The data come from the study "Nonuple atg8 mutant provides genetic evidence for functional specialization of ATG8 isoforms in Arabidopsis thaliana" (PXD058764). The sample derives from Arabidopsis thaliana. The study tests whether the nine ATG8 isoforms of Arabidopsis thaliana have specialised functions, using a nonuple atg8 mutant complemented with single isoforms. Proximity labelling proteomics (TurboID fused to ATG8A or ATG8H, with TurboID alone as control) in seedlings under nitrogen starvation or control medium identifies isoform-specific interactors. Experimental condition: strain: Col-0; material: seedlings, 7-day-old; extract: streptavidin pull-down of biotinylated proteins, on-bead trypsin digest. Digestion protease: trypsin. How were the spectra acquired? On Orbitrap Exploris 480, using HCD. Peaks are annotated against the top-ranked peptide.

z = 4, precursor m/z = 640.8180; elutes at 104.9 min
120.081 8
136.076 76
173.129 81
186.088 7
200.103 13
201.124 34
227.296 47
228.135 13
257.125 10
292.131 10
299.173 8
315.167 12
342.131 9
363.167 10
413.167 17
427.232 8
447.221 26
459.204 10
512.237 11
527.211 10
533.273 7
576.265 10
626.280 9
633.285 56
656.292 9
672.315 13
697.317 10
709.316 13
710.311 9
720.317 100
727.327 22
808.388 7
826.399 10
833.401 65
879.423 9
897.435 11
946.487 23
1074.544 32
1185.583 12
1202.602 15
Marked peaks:
447.221 → y4
576.265 → y5 +E
633.285 → y6 +G
720.317 → y7 +S
833.401 → y8 +L
946.487 → y9 +I
1074.544 → y11 +GA
1202.602 → y12 +Q
201.124 → b2 +SI
315.167 → b3 +N
656.292 → b6 +PDE
727.327 → b7 +A
826.399 → b8 +V
897.435 → b9 +A
1185.583 → y12-17
709.316 → b7-18
808.388 → b8-18
879.423 → b9-18
173.129 → a2
186.088 → QG internal
200.103 → GAA internal
228.135 → IN internal
257.125 → QGA internal
292.131 → AYG internal
299.173 → AVQ internal
342.131 → PDE internal
363.167 → AYGA internal
413.167 → PDEA internal
512.237 → PDEAV internal
136.076 → Y immonium
Sequence: SINPDEAVAYGAAVQGAILSGEGNEK
Confidence: 0.99
Other contenders: none found
PTMs: none | Formula: C109H174N30O41 | Calculated monoisotopic mass: 2559.2453 Da | Error: -0.9 ppm | Share of listed intensity explained: 85% | Backbone bonds with an ion: 14 of 25 | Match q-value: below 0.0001 | Order not fixed by the main ion series: S1-I2, P4-E6, Y10-V14, G16-A17, G23-K26